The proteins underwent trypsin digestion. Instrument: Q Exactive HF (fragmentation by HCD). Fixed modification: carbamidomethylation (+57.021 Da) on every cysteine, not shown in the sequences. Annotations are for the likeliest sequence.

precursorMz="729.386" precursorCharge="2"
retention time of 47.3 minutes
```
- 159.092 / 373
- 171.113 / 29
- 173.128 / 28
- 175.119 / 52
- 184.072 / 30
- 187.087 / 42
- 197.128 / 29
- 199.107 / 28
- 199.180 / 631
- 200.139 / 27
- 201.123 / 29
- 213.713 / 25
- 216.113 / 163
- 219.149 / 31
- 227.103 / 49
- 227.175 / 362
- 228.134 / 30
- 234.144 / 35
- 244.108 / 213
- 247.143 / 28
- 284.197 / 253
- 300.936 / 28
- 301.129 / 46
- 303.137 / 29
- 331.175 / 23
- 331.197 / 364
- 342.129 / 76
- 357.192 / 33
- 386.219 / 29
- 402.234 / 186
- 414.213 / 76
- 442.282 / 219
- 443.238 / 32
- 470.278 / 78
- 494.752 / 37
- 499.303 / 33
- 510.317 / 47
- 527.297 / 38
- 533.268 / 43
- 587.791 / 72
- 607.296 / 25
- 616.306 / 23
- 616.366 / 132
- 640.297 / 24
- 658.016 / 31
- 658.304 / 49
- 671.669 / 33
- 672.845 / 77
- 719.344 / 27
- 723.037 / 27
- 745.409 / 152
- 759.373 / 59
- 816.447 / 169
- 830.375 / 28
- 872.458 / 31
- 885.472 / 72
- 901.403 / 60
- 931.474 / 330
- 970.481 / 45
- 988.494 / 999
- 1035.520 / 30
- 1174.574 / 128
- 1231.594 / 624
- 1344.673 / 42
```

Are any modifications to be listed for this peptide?
Yes. To report: hydroxyisobutyrylation on K9.

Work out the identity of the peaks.
234.144 = y2 +SK; 331.197 = y3 +P; 402.234 = y4 +A; 616.366 = y5 +K[+86.0368]; 745.409 = y6 +E; 816.447 = y7 +A; 931.474 = y8 +D; 988.494 = y9 +G; 494.752 = y9^2; 1174.574 = y10 +W; 587.791 = y10^2; 1231.594 = y11 +G; 616.306 = y11^2; 1344.673 = y12 +L; 672.845 = y12^2; 227.175 = b2 +IL; 284.197 = b3 +G; 470.278 = b4 +W; 527.297 = b5 +G; 970.481 = y9-H2O; 607.296 = y11-H2O^2; 199.180 = a2; 442.282 = a4; 499.303 = a5; 171.113 = internal LG; 216.113 = internal GW-CO; 244.108 = internal GW; 301.129 = internal GWG; 357.192 = internal LGW; 414.213 = internal LGWG; 159.092 = immonium W

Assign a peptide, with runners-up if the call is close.
ILGWGDAEK[+86.0368]APSK (0.90)

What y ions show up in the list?
y2, y3, y4, y5, y6, y7, y8, y9, y10, y11 and y12.